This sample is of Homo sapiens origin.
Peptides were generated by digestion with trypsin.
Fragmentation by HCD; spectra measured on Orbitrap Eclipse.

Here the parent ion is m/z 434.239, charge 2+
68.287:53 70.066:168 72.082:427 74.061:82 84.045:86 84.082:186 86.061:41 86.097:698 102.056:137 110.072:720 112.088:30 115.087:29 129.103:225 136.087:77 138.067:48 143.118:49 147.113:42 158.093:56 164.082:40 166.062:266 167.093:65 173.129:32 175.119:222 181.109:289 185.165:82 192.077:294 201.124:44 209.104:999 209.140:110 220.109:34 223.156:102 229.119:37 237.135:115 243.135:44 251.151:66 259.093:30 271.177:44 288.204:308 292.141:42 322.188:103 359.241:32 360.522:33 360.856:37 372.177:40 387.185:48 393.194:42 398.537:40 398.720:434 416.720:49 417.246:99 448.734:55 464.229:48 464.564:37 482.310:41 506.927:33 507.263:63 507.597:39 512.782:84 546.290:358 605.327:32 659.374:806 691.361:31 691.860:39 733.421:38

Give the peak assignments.
y1 +R at 175.12; y2 +L at 288.20; y3 +E at 417.25; y4 +E at 546.29; y5 +I at 659.37; y6^2+ +H at 398.72; b2 +AH at 209.10; b3 +I at 322.19; y1-17 at 158.09; y2-17 at 271.18; a2 at 181.11; int. HI-28 at 223.16; int. IE at 243.14; int. HI at 251.15; int. EE at 259.09; int. IEE at 372.18; E-18 immonium at 84.05; L/I immonium at 86.10; E immonium at 102.06; H immonium at 110.07; R-17 immonium at 112.09

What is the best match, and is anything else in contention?
AHIEELR
Assignment confidence: very strong

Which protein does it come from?
Spectrin alpha chain, erythrocytic 1 (SPTA1, P02549), residues 131 to 137.